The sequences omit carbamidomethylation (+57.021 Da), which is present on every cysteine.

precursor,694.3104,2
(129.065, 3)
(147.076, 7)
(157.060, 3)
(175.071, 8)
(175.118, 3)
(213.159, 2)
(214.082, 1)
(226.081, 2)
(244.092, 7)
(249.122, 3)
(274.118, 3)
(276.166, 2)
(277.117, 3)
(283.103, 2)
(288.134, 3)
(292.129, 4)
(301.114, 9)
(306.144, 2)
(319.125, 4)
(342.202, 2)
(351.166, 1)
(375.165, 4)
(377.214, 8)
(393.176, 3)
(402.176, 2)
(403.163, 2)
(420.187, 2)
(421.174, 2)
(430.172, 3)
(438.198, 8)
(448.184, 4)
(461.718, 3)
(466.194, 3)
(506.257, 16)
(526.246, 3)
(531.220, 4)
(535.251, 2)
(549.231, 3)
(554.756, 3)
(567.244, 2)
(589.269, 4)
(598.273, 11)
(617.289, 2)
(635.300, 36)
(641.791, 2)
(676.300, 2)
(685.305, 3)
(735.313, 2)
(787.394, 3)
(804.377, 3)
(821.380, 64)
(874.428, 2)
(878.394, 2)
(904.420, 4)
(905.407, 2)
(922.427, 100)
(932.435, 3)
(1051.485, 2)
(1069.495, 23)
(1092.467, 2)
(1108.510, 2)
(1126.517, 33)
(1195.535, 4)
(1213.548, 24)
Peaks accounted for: 175.118 (y1 +R), 276.166 (y2 +T), 377.214 (y3 +T), 506.257 (y4 +E), 635.300 (y5 +E), 821.380 (y6 +W), 922.427 (y7 +T), 461.718 (y7(2+)), 1069.495 (y8 +F), 535.251 (y8(2+)), 1126.517 (y9 +G), 1213.548 (y10 +S), 175.071 (b2 +SS), 319.125 (b4 +SG), 466.194 (b5 +F), 567.244 (b6 +T), 617.289 (y5-H2O), 904.420 (y7-H2O), 905.407 (y7-NH3), 1051.485 (y8-H2O), 526.246 (y8-H2O(2+)), 1108.510 (y9-H2O), 554.756 (y9-H2O(2+)), 1195.535 (y10-H2O), 598.273 (y10-H2O(2+)), 641.791 (y11-H2O(2+)), 157.060 (b2-H2O), 244.092 (b3-H2O), 301.114 (b4-H2O), 448.184 (b5-H2O), 549.231 (b6-H2O), 735.313 (b7-H2O), 147.076 (a2), 438.198 (a5), 685.305 (precursor-H2O(2+)), 249.122 (int. FT), 274.118 (int. SGF-H2O), 288.134 (int. TW), 292.129 (int. SGF), 306.144 (int. GFT), 393.176 (int. SGFT)
Plausible peptides:
  SSSGFTWEETTR, probability 99%
Modified residues: none | Monoisotopic mass: 1386.6052 Da | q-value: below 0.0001 | Protein: S-adenosylmethionine synthase (metK, A0A0D8FST6) | Observed mass: 1386.606 Da

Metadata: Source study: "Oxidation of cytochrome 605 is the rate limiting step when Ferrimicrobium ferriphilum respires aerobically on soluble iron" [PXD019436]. Derived from Ferrimicrobium acidiphilum DSM 19497. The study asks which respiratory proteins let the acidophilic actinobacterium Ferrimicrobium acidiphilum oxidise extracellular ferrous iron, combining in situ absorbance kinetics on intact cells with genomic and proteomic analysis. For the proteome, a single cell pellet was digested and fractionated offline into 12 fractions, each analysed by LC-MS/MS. The sample: strain: DSM 19497; material: cells. The digesting enzyme was trypsin. Acquisition details: instrument Orbitrap Fusion, fragmentation HCD.